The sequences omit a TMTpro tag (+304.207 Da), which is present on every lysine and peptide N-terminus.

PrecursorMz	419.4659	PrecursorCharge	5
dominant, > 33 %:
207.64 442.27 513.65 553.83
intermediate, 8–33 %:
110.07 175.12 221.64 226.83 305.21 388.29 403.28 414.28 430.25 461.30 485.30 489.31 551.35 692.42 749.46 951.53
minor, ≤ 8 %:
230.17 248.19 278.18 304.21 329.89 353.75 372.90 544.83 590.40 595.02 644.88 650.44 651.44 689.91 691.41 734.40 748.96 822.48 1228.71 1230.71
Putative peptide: HIKEGDVVKR [0.99]
Mass error: -0.3 ppm
Backbone bonds with an ion: 8 of 9
Source protein: ATP synthase subunit alpha (atpA, Q6MGM5)
Peaks accounted for: 442.27 = b1+; 513.65 = y8+++; 553.83 = y7++; 489.31 = y6++; 305.21 = whole tag; 403.28 = y4++; 414.28 = a1+; 221.64 = b1++; 430.25 = b6+++; 551.35 = y9+++; 175.12 = y1+; 110.07 = immonium H; 734.40 = int. KEGD; 544.83 = y7-H2O++; 329.89 = b3+++; 644.88 = b6++; 590.40 = y2-NH3+; 353.75 = y3++; 304.21 = y2++; 278.18 = b2++; 372.90 = b4+++

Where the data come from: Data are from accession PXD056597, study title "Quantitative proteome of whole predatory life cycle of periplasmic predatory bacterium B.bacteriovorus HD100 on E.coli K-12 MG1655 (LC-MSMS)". Sample: Bdellovibrio bacteriovorus HD100. Sample conditions: strain: HD100 and K-12 MG1655; material: cell pellet; genotype: wild type; medium: Ca/HEPES buffer. Enzyme used for proteolysis: trypsin. Instrument for these spectra: Orbitrap Fusion Lumos.